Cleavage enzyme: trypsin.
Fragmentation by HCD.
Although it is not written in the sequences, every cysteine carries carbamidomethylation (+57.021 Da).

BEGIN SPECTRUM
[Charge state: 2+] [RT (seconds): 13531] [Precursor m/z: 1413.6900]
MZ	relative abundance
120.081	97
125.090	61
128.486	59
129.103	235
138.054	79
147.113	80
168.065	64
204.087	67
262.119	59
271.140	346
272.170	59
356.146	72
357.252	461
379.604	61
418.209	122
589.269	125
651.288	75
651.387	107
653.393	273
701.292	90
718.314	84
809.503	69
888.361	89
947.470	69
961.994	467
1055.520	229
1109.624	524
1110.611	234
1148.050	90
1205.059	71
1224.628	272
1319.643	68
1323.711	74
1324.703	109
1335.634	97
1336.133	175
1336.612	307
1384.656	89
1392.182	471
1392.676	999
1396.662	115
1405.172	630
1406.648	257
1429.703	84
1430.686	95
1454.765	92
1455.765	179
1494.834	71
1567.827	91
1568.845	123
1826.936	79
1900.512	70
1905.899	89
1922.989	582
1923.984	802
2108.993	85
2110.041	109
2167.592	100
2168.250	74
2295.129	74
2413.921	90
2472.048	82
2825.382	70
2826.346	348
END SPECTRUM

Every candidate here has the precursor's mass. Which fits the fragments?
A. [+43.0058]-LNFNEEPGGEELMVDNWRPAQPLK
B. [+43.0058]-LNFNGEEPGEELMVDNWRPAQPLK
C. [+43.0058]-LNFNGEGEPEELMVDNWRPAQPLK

Option C, [+43.0058]-LNFNGEGEPEELMVDNWRPAQPLK. Ion types: b and y; matched: 15 for A, 17 for B and 19 for C.

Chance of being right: 0.99
Ion assignments: {"imm. F": 120.081, "a(1)": 129.103, "y(1)": 147.113, "int NF": 262.119, "b(2)": 271.140, "int EPE": 356.146, "y(3)": 357.252, "b(3)": 418.209, "b(5)": 589.269, "y(6)": 653.393, "b(6)-NH3": 701.292, "b(6)": 718.314, "y(7)": 809.503, "y(16)++": 961.994, "y(9)": 1109.624, "y(20)++": 1148.050, "y(21)++": 1205.059, "y(10)": 1224.628, "y(11)": 1323.711, "y(11) isotope": 1324.703, "y(23)++": 1335.634, "y(23)++ isotope": 1336.133, "p-NH3++": 1405.172, "y(12)": 1454.765, "y(13)": 1567.827, "y(16)": 1922.989, "y(16) isotope": 1923.984, "y(20)": 2295.129, "p": 2826.346}